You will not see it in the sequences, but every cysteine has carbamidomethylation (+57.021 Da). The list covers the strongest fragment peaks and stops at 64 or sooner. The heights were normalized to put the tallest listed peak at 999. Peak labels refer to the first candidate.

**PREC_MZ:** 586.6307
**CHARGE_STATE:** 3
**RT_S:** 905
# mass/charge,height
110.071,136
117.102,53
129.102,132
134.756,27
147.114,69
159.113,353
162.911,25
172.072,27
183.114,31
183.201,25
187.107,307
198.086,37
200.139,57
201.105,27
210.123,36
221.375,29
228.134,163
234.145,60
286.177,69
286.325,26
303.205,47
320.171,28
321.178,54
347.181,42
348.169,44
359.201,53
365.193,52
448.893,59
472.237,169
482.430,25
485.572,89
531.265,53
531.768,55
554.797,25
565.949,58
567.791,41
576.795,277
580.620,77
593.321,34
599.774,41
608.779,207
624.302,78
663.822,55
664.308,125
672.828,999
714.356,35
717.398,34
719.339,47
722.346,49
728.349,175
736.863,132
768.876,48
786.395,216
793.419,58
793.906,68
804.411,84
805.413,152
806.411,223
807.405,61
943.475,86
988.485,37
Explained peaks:
y1 +K 147.114
y5 717.398
y5 2+ 359.201
y9 2+ 531.265
y11 2+ +GE 624.302
y12 2+ +P 672.828
y13 2+ +Q 736.863
y14 2+ +V 786.395
b2 +SV 187.107
b3 +V 286.177
b13 2+ 663.822
b14 2+ +E 728.349
y1-H2O 129.102
y12-NH3 2+ 664.308
b14-H2O 2+ 719.339
a2 159.113
parent-H2O 3+ 580.620
int VQ-CO 200.139
int VQ 228.134
y9 2+ 13C 531.768
Best hit: SVVQPGEGTADERERK
How sure: 99%
Modified residues: none | Error: -0.1 ppm | From protein: Regulating synaptic membrane exocytosis protein 1 (Rims1, Q99NE5) | Location: 318-333 | Protein's organism: Mus musculus | Measured neutral mass: 1756.870 Da | Residues the ladder does not order: S1-V2, G6-E7, G8-D11, E12-R13

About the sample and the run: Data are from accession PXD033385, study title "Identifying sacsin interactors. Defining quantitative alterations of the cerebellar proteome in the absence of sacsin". Organisms in this study: Homo sapiens and Mus musculus. Sample conditions: strain: C57BL/6; material: cerebellum; genotype: wild type; extract: whole tissue lysate (8 M urea); method: Orbitrap Exploris 480. Enzyme used for proteolysis: trypsin. The spectra were recorded with HCD fragmentation.